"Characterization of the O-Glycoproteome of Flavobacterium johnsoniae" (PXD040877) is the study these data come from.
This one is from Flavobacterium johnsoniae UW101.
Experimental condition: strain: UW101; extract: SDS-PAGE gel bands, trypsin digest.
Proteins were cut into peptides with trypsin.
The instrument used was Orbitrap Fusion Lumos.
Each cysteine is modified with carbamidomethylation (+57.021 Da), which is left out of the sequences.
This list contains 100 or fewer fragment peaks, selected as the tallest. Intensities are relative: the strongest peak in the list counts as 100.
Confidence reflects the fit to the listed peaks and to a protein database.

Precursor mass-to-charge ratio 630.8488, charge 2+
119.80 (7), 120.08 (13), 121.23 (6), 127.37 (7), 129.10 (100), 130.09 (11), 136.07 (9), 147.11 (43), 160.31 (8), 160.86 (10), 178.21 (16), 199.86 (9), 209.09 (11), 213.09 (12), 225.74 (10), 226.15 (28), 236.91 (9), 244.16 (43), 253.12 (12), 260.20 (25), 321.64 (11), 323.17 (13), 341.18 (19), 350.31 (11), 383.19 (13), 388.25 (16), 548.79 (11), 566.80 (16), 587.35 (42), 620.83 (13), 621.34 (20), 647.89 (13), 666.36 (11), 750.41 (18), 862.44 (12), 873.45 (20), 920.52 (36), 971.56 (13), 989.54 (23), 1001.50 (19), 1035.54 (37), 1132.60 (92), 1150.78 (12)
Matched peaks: none
Assignment: no confident match